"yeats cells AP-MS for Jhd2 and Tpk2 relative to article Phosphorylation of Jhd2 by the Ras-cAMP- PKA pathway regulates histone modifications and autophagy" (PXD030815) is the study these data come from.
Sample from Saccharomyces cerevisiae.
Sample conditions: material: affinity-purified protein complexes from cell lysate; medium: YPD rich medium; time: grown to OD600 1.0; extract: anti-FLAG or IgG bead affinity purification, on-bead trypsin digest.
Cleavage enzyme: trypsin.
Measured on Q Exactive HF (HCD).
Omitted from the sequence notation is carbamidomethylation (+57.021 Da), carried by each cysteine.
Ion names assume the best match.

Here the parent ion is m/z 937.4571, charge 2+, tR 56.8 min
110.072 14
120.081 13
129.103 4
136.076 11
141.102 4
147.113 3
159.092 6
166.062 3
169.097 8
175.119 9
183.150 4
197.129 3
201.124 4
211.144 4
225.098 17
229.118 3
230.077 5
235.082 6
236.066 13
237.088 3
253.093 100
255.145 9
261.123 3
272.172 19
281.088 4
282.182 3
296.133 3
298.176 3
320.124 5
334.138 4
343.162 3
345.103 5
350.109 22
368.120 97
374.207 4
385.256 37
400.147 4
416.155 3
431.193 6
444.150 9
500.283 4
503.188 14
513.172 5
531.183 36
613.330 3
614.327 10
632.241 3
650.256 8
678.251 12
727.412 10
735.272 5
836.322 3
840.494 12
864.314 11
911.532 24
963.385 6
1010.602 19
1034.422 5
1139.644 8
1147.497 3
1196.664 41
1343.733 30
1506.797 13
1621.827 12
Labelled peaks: y1 +R at 175.119, y2 +P at 272.172, y3 +L at 385.256, y4 +D at 500.283, y5 +N at 614.327, y6 +L at 727.412, y7 +L at 840.494, y8 +A at 911.532, y9 +V at 1010.602, y10 +E at 1139.644, y11 +G at 1196.664, y12 +F at 1343.733, y13 +Y at 1506.797, y14 +D at 1621.827, b2 +DH at 253.093, b3 +D at 368.120, b4 +Y at 531.183, b5 +F at 678.251, b6 +G at 735.272, b7 +E at 864.314, b8 +V at 963.385, b9 +A at 1034.422, b10 +L at 1147.497, y2-NH3 at 255.145, b2-H2O at 235.082, b3-H2O at 350.109, b4-H2O at 513.172, a2 at 225.098, a4 at 503.188, a5 at 650.256, a7 at 836.322, internal LP-CO at 183.150, internal EV-CO at 201.124, internal LP at 211.144, internal EV at 229.118, internal ND at 230.077, internal FGE at 334.138, internal LND at 343.162, internal HDY at 416.155, imm(H) at 110.072, imm(F) at 120.081, imm(Y) at 136.076
Plausible peptides:
  DHDYFGEVALLNDLPR (firm, 99%)
PTMs: none; Chemical formula: C84H124N22O27; Precursor error: -0.5 ppm; Intensity explained: 87%; Source protein: cAMP-dependent protein kinase regulatory subunit (BCY1, P07278); Location: 362-377